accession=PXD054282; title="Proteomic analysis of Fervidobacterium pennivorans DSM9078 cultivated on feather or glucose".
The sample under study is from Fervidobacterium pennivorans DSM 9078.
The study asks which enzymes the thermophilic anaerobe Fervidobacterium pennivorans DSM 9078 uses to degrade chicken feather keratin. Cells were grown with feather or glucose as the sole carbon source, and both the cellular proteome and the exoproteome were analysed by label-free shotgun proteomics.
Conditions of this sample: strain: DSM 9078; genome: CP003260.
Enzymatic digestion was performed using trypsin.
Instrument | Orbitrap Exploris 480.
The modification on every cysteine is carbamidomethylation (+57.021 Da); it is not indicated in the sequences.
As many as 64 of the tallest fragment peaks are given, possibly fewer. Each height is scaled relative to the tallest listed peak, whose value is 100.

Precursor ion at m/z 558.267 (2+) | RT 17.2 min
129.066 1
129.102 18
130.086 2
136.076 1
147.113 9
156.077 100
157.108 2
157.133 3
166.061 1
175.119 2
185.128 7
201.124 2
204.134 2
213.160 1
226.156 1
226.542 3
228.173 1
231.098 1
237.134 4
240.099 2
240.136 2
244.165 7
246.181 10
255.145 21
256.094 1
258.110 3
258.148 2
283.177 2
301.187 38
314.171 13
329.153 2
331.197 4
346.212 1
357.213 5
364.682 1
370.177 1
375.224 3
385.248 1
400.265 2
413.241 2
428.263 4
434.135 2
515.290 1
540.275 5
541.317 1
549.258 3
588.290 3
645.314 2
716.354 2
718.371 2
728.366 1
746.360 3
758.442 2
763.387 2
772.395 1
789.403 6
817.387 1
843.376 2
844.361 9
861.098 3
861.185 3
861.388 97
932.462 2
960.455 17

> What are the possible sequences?
RASICGTDVH
Chance of being right: 0.99

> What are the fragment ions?
156.077 [y(1)], 861.388 [b(8)], 255.145 [y(2)], 960.455 [b(9)], 844.361 [b(8)-NH3], 428.263 [b(4)], 237.134 [y(2)-H2O], 588.290 [b(5)], 549.258 [prec-H2O^2+], 746.360 [b(7)], 932.462 [a(9)], 645.314 [b(6)], 843.376 [b(8)-H2O], 400.265 [a(4)], 434.135 [internal CGTD], 201.124 [internal SI], 364.682 [b(7)-H2O^2+]